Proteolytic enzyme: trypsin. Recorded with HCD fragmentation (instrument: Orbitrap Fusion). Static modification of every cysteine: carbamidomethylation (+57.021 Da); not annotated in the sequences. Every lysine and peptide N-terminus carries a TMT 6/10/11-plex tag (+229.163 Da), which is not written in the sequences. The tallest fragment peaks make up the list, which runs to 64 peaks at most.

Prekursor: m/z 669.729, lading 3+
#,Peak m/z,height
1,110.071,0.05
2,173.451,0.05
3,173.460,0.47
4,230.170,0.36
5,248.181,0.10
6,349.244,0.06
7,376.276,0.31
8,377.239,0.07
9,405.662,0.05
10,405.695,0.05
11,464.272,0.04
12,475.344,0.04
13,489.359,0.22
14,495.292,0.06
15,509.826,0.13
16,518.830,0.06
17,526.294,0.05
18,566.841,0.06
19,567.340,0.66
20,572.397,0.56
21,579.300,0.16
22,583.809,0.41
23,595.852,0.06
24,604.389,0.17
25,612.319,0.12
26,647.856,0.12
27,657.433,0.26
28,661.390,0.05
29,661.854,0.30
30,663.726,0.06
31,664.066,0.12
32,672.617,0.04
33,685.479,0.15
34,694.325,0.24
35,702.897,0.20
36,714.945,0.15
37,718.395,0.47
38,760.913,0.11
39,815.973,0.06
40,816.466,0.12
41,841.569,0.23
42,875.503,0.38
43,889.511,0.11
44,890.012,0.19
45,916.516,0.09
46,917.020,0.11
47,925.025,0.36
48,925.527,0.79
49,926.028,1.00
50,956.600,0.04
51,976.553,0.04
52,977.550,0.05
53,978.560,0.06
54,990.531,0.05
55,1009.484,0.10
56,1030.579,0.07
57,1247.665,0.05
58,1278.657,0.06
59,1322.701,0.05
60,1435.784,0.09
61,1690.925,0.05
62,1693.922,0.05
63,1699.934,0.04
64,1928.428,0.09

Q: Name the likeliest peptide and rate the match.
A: FSDDKDGVLPVK
Match probability: 0.99

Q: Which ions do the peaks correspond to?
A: 376.276 [y1], 475.344 [y2], 572.397 [y3], 685.479 [y4], 841.569 [y6], 956.600 [y7], 657.433 [y8 2+], 714.945 [y9 2+], 815.973 [y11 2+], 377.239 [b1], 464.272 [b2], 579.300 [b3], 694.325 [b4], 526.294 [b5 2+], 583.809 [b6 2+], 612.319 [b7 2+], 1322.701 [b8], 661.854 [b8 2+], 1435.784 [b9], 718.395 [b9 2+], 349.244 [a1], 663.726 [prec-H2O 3+], 230.170 [intact tag], 664.066 [prec-H2O 3+ iso1]

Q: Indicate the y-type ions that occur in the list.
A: y1, y2, y3, y4, y6, y7, y8, y9 and y11.

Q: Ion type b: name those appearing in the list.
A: b1, b2, b3, b4, b5, b6, b7, b8 and b9.